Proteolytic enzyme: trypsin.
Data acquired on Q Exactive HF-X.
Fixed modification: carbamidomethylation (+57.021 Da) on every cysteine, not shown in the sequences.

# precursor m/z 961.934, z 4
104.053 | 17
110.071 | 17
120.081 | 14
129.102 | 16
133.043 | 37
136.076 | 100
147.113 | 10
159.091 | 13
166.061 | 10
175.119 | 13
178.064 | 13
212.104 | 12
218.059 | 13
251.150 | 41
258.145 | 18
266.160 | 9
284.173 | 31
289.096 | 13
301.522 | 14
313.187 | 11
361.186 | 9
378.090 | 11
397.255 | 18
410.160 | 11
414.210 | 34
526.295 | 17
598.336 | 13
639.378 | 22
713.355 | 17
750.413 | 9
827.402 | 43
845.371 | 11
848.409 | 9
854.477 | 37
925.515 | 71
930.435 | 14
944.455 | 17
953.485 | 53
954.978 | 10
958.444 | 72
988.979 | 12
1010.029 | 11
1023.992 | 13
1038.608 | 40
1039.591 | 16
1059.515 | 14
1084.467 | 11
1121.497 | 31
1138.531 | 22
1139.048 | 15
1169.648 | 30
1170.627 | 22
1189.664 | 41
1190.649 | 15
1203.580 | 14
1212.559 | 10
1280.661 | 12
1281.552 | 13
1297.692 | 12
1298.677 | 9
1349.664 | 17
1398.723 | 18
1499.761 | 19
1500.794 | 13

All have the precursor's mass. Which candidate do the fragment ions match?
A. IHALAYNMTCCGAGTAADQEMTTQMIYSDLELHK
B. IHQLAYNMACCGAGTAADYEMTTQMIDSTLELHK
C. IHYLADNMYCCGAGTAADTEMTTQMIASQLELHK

Option C. Matched fragment ions of the b and y series: 6 for A, 6 for B and 24 for C.

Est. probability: 0.99
Annotated peaks:
104.053	imm M
110.071	imm H
129.102	y1-18
133.043	imm C(cam)
136.076	imm Y
147.113	y1
218.059	int. CG
251.150	b2
266.160	y2-18
284.173	y2
289.096	int. CGA
378.090	int. CCG
397.255	y3
414.210	b3
526.295	y4
598.336	b5
639.378	y5
713.355	b6
750.413	y13(2+)
827.402	b7
854.477	y7
925.515	y8
958.444	b8
1023.992	y18(2+)
1038.608	y9
1059.515	y19(2+)
1121.497	b9
1138.531	y21(2+)
1169.648	y10
1280.661	y11-17
1281.552	b10
1297.692	y11
1398.723	y12
1499.761	y13